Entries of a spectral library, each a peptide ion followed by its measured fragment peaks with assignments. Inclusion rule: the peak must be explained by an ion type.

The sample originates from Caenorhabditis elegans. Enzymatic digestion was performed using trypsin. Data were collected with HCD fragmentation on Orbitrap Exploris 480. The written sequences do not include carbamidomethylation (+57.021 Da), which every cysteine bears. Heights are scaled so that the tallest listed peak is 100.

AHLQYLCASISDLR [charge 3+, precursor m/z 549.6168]
133.042 76.1 "immonium C(cam)" | 136.075 61.2 "immonium Y"
175.118 56.8 "y1" | 209.102 17.9 "b2"
288.202 100.0 "y2" | 322.186 23.9 "b3"
450.245 49.0 "b4" | 490.258 67.5 "y4"
586.315 21.4 "y5-NH3" | 603.345 51.4 "y5"
613.307 67.6 "b5" | 690.374 89.5 "y6"
726.391 60.9 "b6" | 728.346 34.8 "b13-NH3^2"
761.412 78.9 "y7" | 886.419 32.9 "b7"
921.443 48.4 "y8"
Confidence: almost certain

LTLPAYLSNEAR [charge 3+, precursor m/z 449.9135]
136.075 62.5 "immonium Y" | 175.118 19.6 "y1"
187.143 16.2 "a2" | 197.128 13.1 "b2-H2O"
215.138 7.9 "b2" | 246.155 23.3 "y2"
282.180 16.3 "LPA internal" | 310.212 13.8 "b3-H2O"
332.159 17.9 "PAY internal" | 375.199 12.4 "y3"
468.318 5.1 "a5" | 472.212 5.2 "y4-NH3"
489.237 22.5 "y4" | 496.311 7.6 "b5"
501.756 5.2 "y9-H2O^2" | 510.761 7.6 "y9^2"
559.244 9.9 "y5-NH3" | 576.270 100.0 "y5"
641.364 12.4 "b6-H2O" | 659.372 8.7 "b6"
689.355 22.5 "y6" | 852.415 11.6 "y7"
923.455 7.8 "y8"
Confidence: almost certain

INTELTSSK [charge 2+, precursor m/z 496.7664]
129.101 32.8 "y1-H2O" | 130.086 10.2 "y1-NH3"
147.112 22.0 "y1" | 200.138 8.1 "a2"
211.108 14.4 "b2-NH3" | 228.133 27.1 "b2"
234.143 6.2 "y2" | 321.177 15.6 "y3"
422.232 9.1 "y4" | 431.220 8.3 "y8-H2O^2"
431.713 8.5 "y8-NH3^2" | 488.253 13.3 "precursor-NH3^2"
535.311 24.9 "y5" | 664.346 18.5 "y6"
765.397 67.5 "y7" | 846.427 100.0 "b8"
861.426 15.0 "y8-H2O" | 862.413 25.2 "y8-NH3"
879.432 48.0 "y8"
Confidence: almost certain

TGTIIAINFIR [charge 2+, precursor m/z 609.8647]
120.080 6.2 "immonium F" | 131.081 2.7 "a2"
159.076 13.6 "b2" | 175.118 12.0 "y1"
185.127 4.6 "IA internal" | 187.144 12.1 "TI-CO internal"
197.129 4.4 "TI-H2O internal" | 199.179 5.6 "II-CO internal"
215.138 8.5 "TI internal" | 227.174 4.3 "II internal"
242.112 34.1 "b3-H2O" | 260.123 35.9 "b3"
345.213 7.5 "a4" | 355.196 25.5 "b4-H2O"
373.206 11.3 "b4" | 435.266 5.1 "y3"
468.279 4.1 "b5-H2O" | 532.282 4.1 "y4-NH3"
539.317 8.0 "b6-H2O" | 549.311 21.3 "y4"
662.396 31.1 "y5" | 716.411 6.4 "y6-NH3"
733.431 99.6 "y6" | 829.491 6.0 "y7-NH3"
846.516 100.0 "y7" | 959.596 22.9 "y8"
Confidence: almost certain

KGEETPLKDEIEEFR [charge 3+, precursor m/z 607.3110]
120.080 44.7 "immonium F" | 169.097 13.5 "b2-NH3"
175.118 25.9 "y1" | 322.186 32.5 "y2"
451.229 28.5 "y3" | 499.760 23.2 "b9^2"
527.244 12.4 "b5-H2O" | 533.258 25.5 "y8^2"
545.256 27.8 "b5" | 580.270 31.3 "y4"
601.298 19.6 "precursor-H2O^3" | 601.632 41.7 "precursor-NH3^3"
638.333 27.4 "y10^2" | 688.845 11.1 "y11^2"
693.357 32.7 "y5" | 817.895 12.9 "y13^2"
822.391 29.9 "y6" | 837.399 20.4 "y14-H2O^2"
846.404 65.7 "y14^2" | 937.420 100.0 "y7"
1065.525 26.2 "y8"
Confidence: highly likely